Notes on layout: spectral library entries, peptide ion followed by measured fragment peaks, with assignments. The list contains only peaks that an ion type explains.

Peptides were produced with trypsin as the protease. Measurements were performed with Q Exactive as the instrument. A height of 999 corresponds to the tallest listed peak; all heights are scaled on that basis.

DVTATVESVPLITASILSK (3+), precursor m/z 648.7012
Mz 187.1074 Int 999 a2
Mz 183.1488 Int 484 PL-CO internal
Mz 1042.6461 Int 479 y10
Mz 719.4269 Int 455 y7
Mz 211.1434 Int 441 PL internal
Mz 832.5135 Int 414 y8
Mz 298.1393 Int 305 b3-H2O
Mz 215.1024 Int 300 b2
Mz 201.1231 Int 236 VT internal
Mz 470.2200 Int 198 b5-H2O
Mz 547.3429 Int 180 y5
Mz 256.1287 Int 173 TAT-H2O internal
Mz 234.1440 Int 165 y2
Mz 173.1281 Int 157 VT-CO internal
Mz 347.2269 Int 157 y3
Mz 316.1500 Int 155 b3
Mz 618.3798 Int 155 y6
Mz 173.0917 Int 149 TA internal
Mz 569.2891 Int 137 b6-H2O
Mz 945.5908 Int 111 y9
Mz 369.1747 Int 111 b4-H2O
Mz 145.0966 Int 101 TA-CO internal
Mz 147.1122 Int 100 y1
Mz 373.2076 Int 87 VTAT internal
Mz 102.0553 Int 81 E immonium
Mz 324.2274 Int 78 PLI internal
Mz 129.1020 Int 75 y1-H2O
Mz 460.3118 Int 66 y4
Mz 229.1175 Int 65 VE internal
Mz 488.2310 Int 56 b5
Mz 583.3429 Int 47 PLITAS internal
Mz 387.1853 Int 40 b4
Mz 274.1384 Int 39 TAT internal
How sure: secure